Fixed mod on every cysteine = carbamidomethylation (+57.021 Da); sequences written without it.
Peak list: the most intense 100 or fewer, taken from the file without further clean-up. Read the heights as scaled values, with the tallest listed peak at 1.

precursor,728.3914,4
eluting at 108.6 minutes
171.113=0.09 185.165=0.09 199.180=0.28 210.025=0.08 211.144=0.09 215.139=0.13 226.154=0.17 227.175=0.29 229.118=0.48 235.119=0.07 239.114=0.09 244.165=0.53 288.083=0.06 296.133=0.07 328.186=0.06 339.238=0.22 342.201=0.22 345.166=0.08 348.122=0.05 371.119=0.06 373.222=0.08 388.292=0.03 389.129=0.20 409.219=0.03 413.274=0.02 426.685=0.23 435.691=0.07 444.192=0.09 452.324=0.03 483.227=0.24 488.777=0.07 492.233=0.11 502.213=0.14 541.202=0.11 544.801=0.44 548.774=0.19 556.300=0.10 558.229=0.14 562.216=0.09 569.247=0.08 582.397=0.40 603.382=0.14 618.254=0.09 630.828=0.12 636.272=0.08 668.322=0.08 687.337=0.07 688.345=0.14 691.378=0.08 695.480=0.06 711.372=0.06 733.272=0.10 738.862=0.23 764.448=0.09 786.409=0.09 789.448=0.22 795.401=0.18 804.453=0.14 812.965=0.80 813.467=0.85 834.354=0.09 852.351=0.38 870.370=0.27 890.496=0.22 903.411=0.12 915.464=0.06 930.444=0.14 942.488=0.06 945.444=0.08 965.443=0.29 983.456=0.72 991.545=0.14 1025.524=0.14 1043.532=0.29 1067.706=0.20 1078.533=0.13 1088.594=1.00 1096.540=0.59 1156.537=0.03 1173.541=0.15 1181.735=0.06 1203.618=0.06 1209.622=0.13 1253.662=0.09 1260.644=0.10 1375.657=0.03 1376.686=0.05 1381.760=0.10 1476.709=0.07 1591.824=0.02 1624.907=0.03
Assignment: VEIVDMTDVNGIPSMQNPFKIPLKPK (confident)
Modified residues: none
Precursor error: -1.0 ppm
Protein match: Complement C5 isoform X1 (c5, A0A1S3PRG9)
Protein's organism: Salmo salar
Neutral mass: 2909.536 Da
Order taken from the database: V1-E2, V4-D5, T7-D8, V9-G11, P13-Q16, P18-K20, P22-K24, P25-K26
Marked peaks: 226.154 [y2-H2O] | 229.118 [b2] | 244.165 [y2] | 328.186 [int(IVD)] | 339.238 [int(KIP)] | 342.201 [b3] | 348.122 [int(DMT)] | 373.222 [int(PFK)] | 444.192 [int(PSMQ)] | 452.324 [int(KIPL)] | 556.300 [b5] | 558.229 [int(PSMQN)] | 582.397 [y5] | 687.337 [b6] | 695.480 [y6] | 804.453 [y14-NH3(2+)] | 812.965 [y14(2+)] | 813.467 [y14(2+) M+1] | 903.411 [b8] | 1067.706 [y9] | 1173.541 [b11] | 1181.735 [y10] | 1624.907 [y14]

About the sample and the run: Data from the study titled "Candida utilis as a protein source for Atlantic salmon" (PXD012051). The sample is from Salmo salar. Digestion protease: trypsin. Instrument of acquisition: Q Exactive.